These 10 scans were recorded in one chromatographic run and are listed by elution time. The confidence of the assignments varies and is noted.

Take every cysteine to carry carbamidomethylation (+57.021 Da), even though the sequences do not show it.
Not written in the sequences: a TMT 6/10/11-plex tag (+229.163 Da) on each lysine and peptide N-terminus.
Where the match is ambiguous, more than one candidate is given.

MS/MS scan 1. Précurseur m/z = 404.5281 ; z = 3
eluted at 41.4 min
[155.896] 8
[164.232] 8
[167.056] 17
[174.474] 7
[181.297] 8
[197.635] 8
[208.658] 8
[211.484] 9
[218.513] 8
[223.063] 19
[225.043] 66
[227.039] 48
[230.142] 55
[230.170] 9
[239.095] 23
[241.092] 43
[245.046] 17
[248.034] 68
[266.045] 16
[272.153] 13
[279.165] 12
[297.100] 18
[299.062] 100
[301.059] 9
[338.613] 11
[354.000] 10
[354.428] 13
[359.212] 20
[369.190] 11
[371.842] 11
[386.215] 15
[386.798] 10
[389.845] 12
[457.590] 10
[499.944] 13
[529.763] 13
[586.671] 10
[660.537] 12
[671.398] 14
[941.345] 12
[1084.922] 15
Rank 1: no confident match
Precursor neutral mass: 1210.562 Da

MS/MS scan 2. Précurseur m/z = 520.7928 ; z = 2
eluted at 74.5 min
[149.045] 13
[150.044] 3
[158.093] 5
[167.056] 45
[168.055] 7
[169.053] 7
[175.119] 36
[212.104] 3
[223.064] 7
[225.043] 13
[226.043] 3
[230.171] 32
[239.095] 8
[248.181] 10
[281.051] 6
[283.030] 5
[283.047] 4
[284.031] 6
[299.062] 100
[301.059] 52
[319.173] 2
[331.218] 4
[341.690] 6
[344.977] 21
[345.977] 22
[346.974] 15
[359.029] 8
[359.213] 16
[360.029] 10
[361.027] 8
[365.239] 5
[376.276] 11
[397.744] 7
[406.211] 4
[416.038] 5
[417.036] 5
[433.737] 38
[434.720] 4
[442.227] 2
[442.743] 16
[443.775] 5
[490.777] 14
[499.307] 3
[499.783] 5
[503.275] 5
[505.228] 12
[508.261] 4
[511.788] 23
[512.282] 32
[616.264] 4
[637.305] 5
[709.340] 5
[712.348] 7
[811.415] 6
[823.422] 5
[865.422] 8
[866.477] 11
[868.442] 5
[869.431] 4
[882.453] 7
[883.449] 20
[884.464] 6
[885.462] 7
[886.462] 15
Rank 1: no peptide assigned
Precursor neutral mass: 1039.571 Da

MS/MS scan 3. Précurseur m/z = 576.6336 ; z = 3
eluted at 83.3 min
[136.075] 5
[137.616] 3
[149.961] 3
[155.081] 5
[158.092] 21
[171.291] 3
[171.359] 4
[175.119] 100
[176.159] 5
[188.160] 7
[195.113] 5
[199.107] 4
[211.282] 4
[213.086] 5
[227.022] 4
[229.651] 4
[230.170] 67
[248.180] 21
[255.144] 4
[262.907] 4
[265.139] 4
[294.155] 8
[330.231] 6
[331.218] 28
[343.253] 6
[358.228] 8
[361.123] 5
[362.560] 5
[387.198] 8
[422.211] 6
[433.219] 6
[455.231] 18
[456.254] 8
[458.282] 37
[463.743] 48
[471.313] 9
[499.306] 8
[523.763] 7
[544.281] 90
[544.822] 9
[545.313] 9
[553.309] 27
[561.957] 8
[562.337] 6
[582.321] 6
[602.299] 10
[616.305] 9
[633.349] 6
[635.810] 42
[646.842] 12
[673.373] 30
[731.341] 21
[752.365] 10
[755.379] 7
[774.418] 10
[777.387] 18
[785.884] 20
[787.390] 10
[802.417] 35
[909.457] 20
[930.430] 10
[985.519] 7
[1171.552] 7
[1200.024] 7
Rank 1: LDSQEPGRQTPDR
Est. probability: 95%
Other candidates: -
Modifications: only the fixed ones; Precursor neutral mass: 1726.879 Da
Labelled peaks:
mz,ion
155.081,PG internal
158.092,y1-NH3
175.119,y1
199.107,TP internal
213.086,PD internal
230.170,intact tag
343.253,b1
387.198,y3
455.231,y8-NH3++
458.282,b2
463.743,y8++
545.313,b3
616.305,y5
635.810,y11++
673.373,b4
755.379,y6-NH3
774.418,a5
777.387,b12++
802.417,b5
909.457,y8-NH3

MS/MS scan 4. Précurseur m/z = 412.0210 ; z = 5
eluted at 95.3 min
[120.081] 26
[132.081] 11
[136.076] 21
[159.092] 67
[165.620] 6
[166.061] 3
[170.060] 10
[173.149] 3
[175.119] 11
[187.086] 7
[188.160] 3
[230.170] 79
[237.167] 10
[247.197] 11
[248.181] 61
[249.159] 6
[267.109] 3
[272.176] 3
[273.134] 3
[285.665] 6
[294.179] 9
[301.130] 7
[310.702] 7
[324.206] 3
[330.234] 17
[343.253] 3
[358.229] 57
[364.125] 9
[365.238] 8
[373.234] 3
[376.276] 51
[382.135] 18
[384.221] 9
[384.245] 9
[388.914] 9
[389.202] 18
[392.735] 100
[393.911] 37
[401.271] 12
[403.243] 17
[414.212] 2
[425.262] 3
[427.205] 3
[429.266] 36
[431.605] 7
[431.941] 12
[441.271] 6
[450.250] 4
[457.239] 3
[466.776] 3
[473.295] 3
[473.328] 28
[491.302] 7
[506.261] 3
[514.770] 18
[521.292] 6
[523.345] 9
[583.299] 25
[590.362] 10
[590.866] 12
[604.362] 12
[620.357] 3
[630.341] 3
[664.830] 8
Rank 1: QAWLYHEDHRDK
Est. probability: 99%
Other candidates: -
Modifications: only the fixed ones; Precursor neutral mass: 2055.069 Da
Labelled peaks:
mz,ion
136.076,Imm-Y
159.092,Imm-W
230.170,intact tag
267.109,HE internal
273.134,YH-CO internal
301.130,YH internal
324.206,y3++
330.234,a1
358.229,b1
364.125,HED-H2O internal
376.276,y1
382.135,HED internal
384.221,y4-NH3++
389.202,y7+++
392.735,y4++
401.271,a2
414.212,LYH internal
429.266,b2
450.250,y5++
473.295,y2-H2O
491.302,y2
506.261,b6-NH3++
583.299,y7++
664.830,y8++

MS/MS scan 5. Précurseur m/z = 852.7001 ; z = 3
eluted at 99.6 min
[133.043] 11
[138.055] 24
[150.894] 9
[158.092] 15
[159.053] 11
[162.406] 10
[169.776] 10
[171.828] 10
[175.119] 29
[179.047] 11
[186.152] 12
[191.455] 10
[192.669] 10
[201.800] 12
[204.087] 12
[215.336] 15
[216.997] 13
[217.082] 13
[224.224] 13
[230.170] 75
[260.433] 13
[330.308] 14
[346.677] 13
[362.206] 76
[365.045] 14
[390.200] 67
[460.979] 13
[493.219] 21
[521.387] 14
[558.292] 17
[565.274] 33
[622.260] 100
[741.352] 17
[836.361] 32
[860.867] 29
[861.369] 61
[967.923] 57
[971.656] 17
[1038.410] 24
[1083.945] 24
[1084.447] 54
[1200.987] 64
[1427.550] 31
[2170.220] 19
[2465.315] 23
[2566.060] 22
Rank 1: CPAGWRGDTCQSDVDECSAR
Est. probability: 90%
Other candidates: -
Modifications: only the fixed ones; Precursor neutral mass: 2555.078 Da
Labelled peaks:
mz,ion
133.043,Imm-C(cam)
158.092,y1-NH3
175.119,y1
217.082,DT internal
230.170,intact tag
362.206,a1
390.200,b1
493.219,y4
558.292,b3
565.274,b8++
622.260,y5
836.361,y7
860.867,b13++
967.923,b15++
1038.410,y9
1083.945,y19++
1084.447,y19++ 13C
1427.550,y12

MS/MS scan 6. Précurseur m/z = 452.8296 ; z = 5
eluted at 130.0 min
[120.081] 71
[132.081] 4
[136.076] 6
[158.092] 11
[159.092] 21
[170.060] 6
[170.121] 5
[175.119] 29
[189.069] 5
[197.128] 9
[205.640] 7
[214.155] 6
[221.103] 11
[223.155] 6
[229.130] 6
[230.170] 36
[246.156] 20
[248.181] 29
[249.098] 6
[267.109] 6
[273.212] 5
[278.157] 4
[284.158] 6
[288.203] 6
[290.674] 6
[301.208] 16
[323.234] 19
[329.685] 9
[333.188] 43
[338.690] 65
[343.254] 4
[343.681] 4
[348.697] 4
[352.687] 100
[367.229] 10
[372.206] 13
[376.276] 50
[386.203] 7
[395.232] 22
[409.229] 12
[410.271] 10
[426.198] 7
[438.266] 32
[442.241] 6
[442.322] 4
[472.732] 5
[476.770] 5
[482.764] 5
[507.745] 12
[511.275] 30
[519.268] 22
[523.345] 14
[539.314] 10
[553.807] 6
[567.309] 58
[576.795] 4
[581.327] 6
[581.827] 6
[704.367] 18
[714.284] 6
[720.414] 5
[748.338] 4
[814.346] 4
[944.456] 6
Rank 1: unassigned
Precursor neutral mass: 2259.112 Da

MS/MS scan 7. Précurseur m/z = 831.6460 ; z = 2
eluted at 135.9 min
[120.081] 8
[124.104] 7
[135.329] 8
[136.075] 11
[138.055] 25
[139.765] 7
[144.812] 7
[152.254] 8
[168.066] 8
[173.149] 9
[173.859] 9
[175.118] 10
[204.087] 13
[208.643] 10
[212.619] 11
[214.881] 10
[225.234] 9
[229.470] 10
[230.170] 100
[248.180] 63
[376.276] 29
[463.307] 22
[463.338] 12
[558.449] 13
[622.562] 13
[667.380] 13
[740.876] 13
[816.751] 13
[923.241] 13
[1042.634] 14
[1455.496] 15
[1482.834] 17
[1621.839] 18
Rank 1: not identified
Precursor neutral mass: 1661.277 Da

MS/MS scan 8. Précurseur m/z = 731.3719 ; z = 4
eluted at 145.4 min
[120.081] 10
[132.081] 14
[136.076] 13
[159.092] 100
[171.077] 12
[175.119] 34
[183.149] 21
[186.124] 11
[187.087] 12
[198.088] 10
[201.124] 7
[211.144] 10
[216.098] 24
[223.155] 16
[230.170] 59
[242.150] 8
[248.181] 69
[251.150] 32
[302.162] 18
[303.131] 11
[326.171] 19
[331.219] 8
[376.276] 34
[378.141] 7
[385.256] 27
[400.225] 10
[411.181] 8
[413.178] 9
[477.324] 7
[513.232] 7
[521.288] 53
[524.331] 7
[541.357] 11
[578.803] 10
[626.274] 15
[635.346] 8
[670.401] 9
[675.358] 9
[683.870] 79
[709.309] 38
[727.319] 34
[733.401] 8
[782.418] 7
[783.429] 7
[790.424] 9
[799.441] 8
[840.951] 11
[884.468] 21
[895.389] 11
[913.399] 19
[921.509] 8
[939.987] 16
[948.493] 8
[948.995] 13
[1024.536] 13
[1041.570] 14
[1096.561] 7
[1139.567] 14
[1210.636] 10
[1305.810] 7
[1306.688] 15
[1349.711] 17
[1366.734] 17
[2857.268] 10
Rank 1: no confident match
Precursor neutral mass: 2921.458 Da

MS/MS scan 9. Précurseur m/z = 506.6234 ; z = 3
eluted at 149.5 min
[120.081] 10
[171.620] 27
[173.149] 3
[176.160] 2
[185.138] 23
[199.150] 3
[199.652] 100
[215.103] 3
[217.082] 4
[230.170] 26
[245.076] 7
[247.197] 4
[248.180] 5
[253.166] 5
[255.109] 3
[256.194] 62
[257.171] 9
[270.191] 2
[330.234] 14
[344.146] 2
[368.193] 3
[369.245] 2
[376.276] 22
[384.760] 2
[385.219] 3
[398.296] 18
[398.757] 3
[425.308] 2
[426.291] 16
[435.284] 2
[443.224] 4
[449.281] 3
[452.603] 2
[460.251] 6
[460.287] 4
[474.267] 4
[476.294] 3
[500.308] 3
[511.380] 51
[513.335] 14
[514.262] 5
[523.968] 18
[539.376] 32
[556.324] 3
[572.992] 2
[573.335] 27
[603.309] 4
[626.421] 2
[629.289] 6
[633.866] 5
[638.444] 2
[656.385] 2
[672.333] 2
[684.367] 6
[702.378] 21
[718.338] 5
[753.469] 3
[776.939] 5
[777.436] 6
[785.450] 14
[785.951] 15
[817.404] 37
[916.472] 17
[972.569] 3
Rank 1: not identified
Precursor neutral mass: 1516.848 Da

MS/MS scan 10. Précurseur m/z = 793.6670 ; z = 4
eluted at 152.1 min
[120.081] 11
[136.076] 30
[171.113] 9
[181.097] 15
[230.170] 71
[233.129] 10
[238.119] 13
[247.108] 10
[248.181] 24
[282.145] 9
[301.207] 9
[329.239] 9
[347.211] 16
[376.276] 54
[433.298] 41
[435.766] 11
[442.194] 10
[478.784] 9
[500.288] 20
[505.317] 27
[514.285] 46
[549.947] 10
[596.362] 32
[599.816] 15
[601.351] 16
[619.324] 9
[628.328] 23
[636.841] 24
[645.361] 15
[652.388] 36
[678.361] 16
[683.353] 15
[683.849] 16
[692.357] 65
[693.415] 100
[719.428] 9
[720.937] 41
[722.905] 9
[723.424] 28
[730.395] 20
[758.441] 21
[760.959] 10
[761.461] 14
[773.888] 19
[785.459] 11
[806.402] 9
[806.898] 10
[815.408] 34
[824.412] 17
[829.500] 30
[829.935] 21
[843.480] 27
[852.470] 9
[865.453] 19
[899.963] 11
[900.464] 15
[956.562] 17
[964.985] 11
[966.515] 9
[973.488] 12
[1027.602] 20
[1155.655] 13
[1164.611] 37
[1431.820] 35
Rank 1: VTNGELLAQYM[Oxidation]ADAASELGPTTPYGK
Est. probability: 90%
Other candidates: -
Modifications: oxidation on M11; Precursor neutral mass: 3170.639 Da
Labelled peaks:
mz,ion
136.076,Imm-Y
230.170,intact tag
329.239,b1
347.211,y4++
376.276,y1
433.298,y2
596.362,y3
601.351,b4
693.415,y4
730.395,b5
843.480,b6
956.562,b7
1027.602,b8
1155.655,b9

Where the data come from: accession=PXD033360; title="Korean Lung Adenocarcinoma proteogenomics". In terms of species, the sample is from Homo sapiens. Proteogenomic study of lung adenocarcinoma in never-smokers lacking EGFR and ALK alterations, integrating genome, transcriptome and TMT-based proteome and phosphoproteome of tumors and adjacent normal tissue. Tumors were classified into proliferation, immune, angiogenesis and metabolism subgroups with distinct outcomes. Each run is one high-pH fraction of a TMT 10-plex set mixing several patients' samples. Sample conditions: material: lung tissue; clinical group: never-smoker lung adenocarcinoma without EGFR or ALK alteration; extract: tryptic peptides, high-pH reversed-phase fraction, global proteome; fraction: 19. The proteins were cleaved with trypsin. Measured on Q Exactive (HCD).